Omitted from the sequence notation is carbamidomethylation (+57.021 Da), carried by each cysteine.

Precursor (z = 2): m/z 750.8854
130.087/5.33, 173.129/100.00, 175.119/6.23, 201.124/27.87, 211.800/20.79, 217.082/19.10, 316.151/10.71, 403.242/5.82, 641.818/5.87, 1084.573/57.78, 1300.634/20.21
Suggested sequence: TVDTPTYNSIVYK (prob. 90%)
Modifications: none | Elemental formula: C68H105N15O23 | Monoisotopic mass: 1499.7508 Da | Matched intensity: 88% | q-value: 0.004 | Source protein: Putative ABC transporter peptide-binding protein BruAb2_0792 (BruAb2_0792, Q577J8) | Position in protein: 393-405 | Observed mass: 1499.756 Da | Residues the ladder does not order: T1-V2, P5-K13
Interpreted peaks: 173.129 a2, 1084.573 y9, 201.124 b2, 1300.634 y11, 217.082 int(DT), 316.151 b3, 641.818 y11-H2O 2+, 130.087 y1-NH3

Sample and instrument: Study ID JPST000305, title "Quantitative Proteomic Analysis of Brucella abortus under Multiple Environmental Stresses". The biological source of the sample is Brucella abortus. The proteins were cleaved with trypsin. For these measurements the instrument was Q Exactive.